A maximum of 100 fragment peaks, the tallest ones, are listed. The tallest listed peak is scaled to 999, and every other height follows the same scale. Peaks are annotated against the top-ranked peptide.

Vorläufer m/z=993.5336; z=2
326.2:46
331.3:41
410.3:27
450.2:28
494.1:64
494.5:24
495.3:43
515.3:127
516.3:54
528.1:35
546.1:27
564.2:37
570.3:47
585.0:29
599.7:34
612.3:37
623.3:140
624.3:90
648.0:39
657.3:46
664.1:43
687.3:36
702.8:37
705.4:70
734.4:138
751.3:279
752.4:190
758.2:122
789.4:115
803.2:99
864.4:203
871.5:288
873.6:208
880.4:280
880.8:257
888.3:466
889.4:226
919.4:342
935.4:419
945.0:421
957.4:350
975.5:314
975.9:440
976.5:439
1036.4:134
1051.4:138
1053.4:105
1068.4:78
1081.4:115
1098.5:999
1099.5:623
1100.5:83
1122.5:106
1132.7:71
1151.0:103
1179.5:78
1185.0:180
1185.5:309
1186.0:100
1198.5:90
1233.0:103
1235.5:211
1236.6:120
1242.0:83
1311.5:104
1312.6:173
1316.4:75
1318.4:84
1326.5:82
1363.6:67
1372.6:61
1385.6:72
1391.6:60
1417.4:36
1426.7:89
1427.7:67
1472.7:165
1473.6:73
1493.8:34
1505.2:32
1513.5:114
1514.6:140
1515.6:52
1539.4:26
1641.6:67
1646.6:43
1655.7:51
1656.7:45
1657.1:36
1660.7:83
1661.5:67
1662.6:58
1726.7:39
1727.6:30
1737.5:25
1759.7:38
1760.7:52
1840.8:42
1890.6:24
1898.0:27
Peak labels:
494.1 y4
623.3 y5
751.3 y6
864.4 y7
935.4 y8
1098.5 y9
1311.5 y11
1426.7 y12
1513.5 y13
1660.7 y14
1759.7 y15
880.4 y15++
326.2 b3
789.4 b7
888.3 b8
1051.4 b9
1122.5 b10
1235.5 b11
1363.6 b12
1655.7 b14
1726.7 b15
734.4 y6-NH3
1081.4 y9-NH3
1179.5 y10-H2O
657.3 b6-H2O
871.5 y15-H2O++ or b8-NH3
889.4 b8 iso1
1099.5 y9 iso1
1236.6 b11 iso1
1427.7 y12 iso1
1656.7 b14 iso1
1661.5 y14 iso1
1727.6 b15 iso1
ID: IIVFSDNVYALQEYALK (firm, 99%)
Molecular formula: C94H144N20O27; Calculated mass: 1985.0510 Da; Precursor error: +0.8 ppm; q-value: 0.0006; Protein: General transcription and DNA repair factor IIH helicase/translocase subunit XPB/SSL2 (SSL2, Q00578); Protein positions: 605-621; Protein's organism: Saccharomyces cerevisiae; Residues whose order the peaks leave open: L16-K17

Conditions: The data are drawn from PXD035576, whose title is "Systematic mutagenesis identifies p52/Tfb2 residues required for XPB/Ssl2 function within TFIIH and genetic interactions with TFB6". This sample is of Saccharomyces cerevisiae origin. Sample conditions: material: Rad3-protein A immunoprecipitate (TFIIH) from whole-cell extract; medium: CSM minus leucine; extract: IgG pull-down, TEV elution, trypsin digest. The digest was prepared with trypsin. Mass spectrometer used: Orbitrap Eclipse. Fragments were measured at unit resolution, so match them within 0.5 m/z.